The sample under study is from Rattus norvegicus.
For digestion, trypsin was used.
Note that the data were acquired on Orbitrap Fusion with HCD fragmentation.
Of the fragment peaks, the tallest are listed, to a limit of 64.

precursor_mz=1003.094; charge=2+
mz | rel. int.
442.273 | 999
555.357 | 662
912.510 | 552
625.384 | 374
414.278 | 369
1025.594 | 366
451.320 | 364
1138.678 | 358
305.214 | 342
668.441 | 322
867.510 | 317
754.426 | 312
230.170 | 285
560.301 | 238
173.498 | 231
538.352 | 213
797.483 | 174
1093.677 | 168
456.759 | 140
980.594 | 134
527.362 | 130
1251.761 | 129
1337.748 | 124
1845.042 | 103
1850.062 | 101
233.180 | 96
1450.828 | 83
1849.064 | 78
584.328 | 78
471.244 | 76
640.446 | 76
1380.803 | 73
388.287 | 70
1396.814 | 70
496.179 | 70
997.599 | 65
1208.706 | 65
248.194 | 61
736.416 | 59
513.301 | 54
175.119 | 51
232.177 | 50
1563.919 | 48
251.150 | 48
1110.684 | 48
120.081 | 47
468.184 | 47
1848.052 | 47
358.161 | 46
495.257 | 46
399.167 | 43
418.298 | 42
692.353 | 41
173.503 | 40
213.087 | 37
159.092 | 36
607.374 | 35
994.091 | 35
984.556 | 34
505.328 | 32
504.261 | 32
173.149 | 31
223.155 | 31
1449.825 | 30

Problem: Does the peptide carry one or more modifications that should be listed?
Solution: Yes. What should be reported: a TMTpro tag on the N-terminus and a TMTpro tag on K12.

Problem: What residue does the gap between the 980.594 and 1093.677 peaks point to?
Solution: The gap is 113.083, which matches leucine or isoleucine (L/I), residue mass 113.084.

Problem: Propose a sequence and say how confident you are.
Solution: [+304.2071]-HLIEDLIIESSK[+304.2071] [high]

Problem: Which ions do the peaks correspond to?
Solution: tag ion 305.214, int IED 358.161, a1 414.278, b1 442.273, y1 451.320, int LIED 471.244, b6^2 513.301, a2 527.362, y2 538.352, b2 555.357, y3-H2O 607.374, y3 625.384, a3 640.446, b3 668.441, y4-H2O 736.416, y4 754.426, b4 797.483, y5 867.510, b5 912.510, y6 980.594, precursor-H2O^2 994.091, a6 997.599, b6 1025.594, y7 1093.677, a7 1110.684, b7 1138.678, y8 1208.706, b8 1251.761, y9 1337.748, b9 1380.803, b10-H2O 1449.825, y10 1450.828, y11 1563.919

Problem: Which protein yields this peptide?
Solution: Dematin actin binding protein (Dmtn, A0A8I6AT61), residues 161 to 172 (shared; other genes: 1).

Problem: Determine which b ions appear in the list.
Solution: b1, b2, b3, b4, b5, b6, b7, b8 and b9.

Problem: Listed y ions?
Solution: y1, y2, y3, y4, y5, y6, y7, y8, y9, y10 and y11.